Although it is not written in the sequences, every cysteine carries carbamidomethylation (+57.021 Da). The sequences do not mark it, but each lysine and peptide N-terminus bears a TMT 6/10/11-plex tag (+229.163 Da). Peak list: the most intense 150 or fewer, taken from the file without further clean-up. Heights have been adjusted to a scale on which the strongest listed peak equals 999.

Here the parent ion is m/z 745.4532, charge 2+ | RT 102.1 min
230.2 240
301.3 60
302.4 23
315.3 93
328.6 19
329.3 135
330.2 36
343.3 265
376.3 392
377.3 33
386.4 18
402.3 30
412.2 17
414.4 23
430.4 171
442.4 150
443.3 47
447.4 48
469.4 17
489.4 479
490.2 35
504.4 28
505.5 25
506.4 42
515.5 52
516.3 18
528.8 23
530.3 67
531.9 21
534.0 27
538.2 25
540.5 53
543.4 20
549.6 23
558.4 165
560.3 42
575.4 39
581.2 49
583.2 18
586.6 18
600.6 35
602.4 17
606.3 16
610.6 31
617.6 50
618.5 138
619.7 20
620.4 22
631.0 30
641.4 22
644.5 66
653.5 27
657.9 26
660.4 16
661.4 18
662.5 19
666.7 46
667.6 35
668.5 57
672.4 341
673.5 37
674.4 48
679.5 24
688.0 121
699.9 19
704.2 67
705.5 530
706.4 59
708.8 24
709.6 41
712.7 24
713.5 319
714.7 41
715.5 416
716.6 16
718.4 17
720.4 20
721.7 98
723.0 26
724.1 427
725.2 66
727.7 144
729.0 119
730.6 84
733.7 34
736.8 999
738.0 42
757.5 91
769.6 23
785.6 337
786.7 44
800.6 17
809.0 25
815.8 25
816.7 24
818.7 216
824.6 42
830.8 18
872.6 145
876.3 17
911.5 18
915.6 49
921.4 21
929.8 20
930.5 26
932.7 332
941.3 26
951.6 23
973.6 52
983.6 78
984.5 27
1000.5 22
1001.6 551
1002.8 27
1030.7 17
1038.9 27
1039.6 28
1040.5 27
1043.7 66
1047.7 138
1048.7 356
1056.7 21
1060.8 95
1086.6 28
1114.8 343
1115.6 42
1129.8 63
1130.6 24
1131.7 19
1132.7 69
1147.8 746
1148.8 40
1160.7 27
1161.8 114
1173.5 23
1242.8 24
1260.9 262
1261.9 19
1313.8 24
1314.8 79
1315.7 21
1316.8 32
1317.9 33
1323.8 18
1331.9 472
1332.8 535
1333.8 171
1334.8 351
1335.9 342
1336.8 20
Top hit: LSQNISELK [confident, 99%]
PTMs: only the fixed ones
Formula: C60[13C]8H118N14[15N]2O20
Monoisotopic mass: 1488.8917 Da
Explained intensity: 48%
Cleavages seen: 8 of 8
Source protein: Mitotic checkpoint serine/threonine-protein kinase BUB1 beta (BUB1B, O60566)
Protein's organism: Homo sapiens
Observed mass: 1488.892 Da
Annotation:
mz,ion
376.3,y1 +K
489.4,y2 +L
618.5,y3 +E
705.5,y4 +S
818.7,y5 +I
932.7,y6 +N
1060.8,y7 +Q
1147.8,y8 +S
343.3,b1 +L
430.4,b2 +S
558.4,b3 +Q
672.4,b4 +N
785.6,b5 +I
872.6,b6 +S
1001.6,b7 +E
1114.8,b8 +L
915.6,y6-NH3
1043.7,y7-NH3
1129.8,y8-H2O
540.5,b3-H2O
983.6,b7-H2O
315.3,a1
402.3,a2
530.3,a3
644.5,a4
757.5,a5
973.6,a7
736.8,precursor-H2O 2+
377.3,y1 M+1
673.5,b4 M+1
706.4,y4 M+1
786.7,b5 M+1
1115.6,b8 M+1
1148.8,y8 M+1

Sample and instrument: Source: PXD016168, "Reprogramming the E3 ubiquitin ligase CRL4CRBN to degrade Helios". In terms of species, the sample is from Homo sapiens. Sample conditions: run type: fraction series; strain: Jurkat; material: cells; health: T-cell acute lymphoblastic leukemia cell line; time: 4 hours; tmt channels: vehicle (DMSO) x3, ALV1 1 µM, ALV2 1 µM; fraction: 19. The proteins underwent trypsin digestion. Instrument and fragmentation method: Orbitrap Fusion Lumos, CID. Fragment m/z values are accurate only to about 0.5.